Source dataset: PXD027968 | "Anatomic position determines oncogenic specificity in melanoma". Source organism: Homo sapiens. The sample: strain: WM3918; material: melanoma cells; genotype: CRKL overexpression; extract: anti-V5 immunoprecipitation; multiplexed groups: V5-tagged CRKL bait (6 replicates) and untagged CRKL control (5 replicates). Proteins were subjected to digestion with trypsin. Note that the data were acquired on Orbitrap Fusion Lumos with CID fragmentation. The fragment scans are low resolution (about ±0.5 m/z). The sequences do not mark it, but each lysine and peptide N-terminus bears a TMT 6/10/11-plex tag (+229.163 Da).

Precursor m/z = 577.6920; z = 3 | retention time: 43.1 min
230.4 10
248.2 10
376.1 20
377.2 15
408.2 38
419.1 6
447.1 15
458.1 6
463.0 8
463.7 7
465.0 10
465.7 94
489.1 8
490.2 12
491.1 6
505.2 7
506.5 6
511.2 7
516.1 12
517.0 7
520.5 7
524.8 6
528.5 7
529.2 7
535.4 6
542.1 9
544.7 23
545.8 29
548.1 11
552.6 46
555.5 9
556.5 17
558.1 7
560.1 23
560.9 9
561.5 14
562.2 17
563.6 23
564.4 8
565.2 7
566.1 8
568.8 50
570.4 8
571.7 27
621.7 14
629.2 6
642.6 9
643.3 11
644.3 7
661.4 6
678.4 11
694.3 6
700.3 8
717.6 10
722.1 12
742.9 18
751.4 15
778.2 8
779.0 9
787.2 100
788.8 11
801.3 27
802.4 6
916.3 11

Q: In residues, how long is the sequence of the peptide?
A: A total of 10 residues.

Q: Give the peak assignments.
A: 376.1 is y1, 447.1 is y2, 643.3 is y4, 801.3 is y6, 916.3 is y7, 408.2 is b3²⁺, 465.7 is b4²⁺, 544.7 is b6²⁺, 642.6 is b8²⁺, 678.4 is b9²⁺, 529.2 is y3-NH3, 516.1 is y8²⁺ or b5²⁺, 700.3 is y5 or b2, 571.7 is p-H2O³⁺, 802.4 is y6 isotope

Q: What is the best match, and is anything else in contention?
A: IKDDTGPVAK, near certain

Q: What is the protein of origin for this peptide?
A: Twinkle mtDNA helicase (TWNK, Q96RR1), residues 641 to 650.

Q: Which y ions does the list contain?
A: y1, y2, y4, y6 and y7.

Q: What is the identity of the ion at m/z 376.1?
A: Ion y1 is the peak at m/z 376.1: the last residue (K), charge 1+.

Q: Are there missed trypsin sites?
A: n = 1; after K2.